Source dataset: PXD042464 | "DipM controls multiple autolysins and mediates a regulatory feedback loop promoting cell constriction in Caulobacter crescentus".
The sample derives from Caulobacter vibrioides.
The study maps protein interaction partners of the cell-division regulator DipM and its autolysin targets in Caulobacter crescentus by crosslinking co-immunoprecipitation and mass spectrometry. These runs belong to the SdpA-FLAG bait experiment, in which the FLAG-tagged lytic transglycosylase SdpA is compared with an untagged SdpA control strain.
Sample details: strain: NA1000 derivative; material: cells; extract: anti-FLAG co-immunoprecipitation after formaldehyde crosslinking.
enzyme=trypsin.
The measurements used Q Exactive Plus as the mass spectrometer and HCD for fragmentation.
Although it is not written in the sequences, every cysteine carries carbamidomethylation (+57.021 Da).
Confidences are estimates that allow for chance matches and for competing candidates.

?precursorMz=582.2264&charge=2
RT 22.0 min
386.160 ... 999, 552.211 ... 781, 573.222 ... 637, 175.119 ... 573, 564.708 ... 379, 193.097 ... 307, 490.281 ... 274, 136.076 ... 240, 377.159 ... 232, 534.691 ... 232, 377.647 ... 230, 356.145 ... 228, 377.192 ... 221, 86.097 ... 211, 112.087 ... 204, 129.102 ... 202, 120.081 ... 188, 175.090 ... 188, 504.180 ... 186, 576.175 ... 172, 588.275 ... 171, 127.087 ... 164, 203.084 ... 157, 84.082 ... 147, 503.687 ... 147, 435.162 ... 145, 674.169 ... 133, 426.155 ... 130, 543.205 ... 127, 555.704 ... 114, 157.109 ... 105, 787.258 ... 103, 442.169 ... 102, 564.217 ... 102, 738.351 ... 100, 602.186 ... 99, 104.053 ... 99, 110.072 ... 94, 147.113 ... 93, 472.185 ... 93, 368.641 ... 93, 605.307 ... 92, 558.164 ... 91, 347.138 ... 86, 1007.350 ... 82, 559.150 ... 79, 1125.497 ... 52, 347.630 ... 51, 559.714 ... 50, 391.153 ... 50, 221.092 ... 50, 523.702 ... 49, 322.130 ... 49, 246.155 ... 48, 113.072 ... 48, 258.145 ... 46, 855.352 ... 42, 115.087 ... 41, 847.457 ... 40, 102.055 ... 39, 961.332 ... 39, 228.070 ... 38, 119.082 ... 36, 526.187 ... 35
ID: GYGDQDLAMR and a calcium ion in place of two protons (+37.947 Da), position not fixed by the fragments [highly likely]
Protein match: Soluble lytic murein transglycosylase SdpA (sdpA, A0A0H3C7P1) | Measured neutral mass: 1162.438 Da
Assignments:
precursor-18^2+ 573.222
y1 175.119
a2 193.097
y4 490.281
imm. Y 136.076
y3 377.192
imm. L/I 86.097
imm. R-17 112.087
y5-17 588.275
b2-18 203.084
y7-17^2+ 435.162
b6 674.169
y1-18 157.109
b7 787.258
imm. M 104.053
y8^2+ 472.185
y5 605.307
b5 559.150
b2 221.092